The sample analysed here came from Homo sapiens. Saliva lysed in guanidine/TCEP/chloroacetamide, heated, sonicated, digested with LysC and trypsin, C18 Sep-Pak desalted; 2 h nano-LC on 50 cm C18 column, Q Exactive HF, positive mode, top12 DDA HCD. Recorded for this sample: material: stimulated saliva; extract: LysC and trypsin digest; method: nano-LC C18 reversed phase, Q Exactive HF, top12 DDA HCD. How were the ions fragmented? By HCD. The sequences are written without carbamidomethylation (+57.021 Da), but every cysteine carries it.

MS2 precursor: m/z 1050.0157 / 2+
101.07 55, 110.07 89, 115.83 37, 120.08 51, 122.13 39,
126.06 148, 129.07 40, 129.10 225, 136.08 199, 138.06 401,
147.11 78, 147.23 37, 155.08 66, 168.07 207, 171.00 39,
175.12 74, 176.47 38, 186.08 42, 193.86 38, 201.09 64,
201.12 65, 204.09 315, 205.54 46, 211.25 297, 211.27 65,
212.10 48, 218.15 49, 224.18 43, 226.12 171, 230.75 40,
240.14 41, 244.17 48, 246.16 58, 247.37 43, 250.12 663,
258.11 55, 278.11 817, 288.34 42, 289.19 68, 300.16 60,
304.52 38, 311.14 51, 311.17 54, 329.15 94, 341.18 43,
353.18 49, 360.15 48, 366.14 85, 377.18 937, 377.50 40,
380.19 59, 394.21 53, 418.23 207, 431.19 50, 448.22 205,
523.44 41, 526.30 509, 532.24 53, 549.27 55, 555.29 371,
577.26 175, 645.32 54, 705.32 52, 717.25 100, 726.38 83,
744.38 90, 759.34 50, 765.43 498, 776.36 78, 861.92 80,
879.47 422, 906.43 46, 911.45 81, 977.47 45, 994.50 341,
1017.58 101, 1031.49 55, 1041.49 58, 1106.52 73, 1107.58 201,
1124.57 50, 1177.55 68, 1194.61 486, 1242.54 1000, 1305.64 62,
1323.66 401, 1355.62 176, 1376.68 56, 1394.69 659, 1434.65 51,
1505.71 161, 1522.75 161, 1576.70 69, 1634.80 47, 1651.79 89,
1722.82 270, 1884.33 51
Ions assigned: 101.07 -> imm(Q) | 110.07 -> imm(H) | 129.10 -> y1-18 | 136.08 -> imm(Y) | 147.11 -> y1 | 201.09 -> int. AE | 201.12 -> y2-17 | 212.10 -> int. NP | 218.15 -> y2 | 250.12 -> a2 | 258.11 -> int. EQ | 278.11 -> b2 | 289.19 -> y3 | 300.16 -> int. VAE | 311.14 -> int. AEQ-18 | 329.15 -> int. AEQ | 360.15 -> b3-17 | 377.18 -> b3 | 380.19 -> int. LHE | 418.23 -> y4 | 431.19 -> b4-17 | 448.22 -> b4 | 549.27 -> a5 | 555.29 -> y5 | 577.26 -> b5 | 705.32 -> b6 | 765.43 -> y7 | 776.36 -> b7 | 861.92 -> y16(2+) | 879.47 -> y8 | 911.45 -> y17(2+) | 977.47 -> y9-17 | 994.50 -> y9 | 1041.49 -> precursor-17(2+) | 1107.58 -> y10 | 1194.61 -> y11 | 1305.64 -> y12-18 | 1323.66 -> y12 | 1376.68 -> y13-18 | 1394.69 -> y13 | 1505.71 -> y14-17 | 1522.75 -> y14 | 1651.79 -> y15 | 1722.82 -> y16
Possible sequences:
* NYVAEQAESIDNPLHEAAK	90%
Modifications: none
Chemical formula: C90H139N25O33
Mass error: +9.6 ppm
Matched intensity: 62%
Backbone bonds with an ion: 16 of 18
Protein match: Osteoclast-stimulating factor 1 (OSTF1, Q92882)
Precursor neutral mass: 2098.017 Da
Order taken from the database: N1-Y2, P13-L14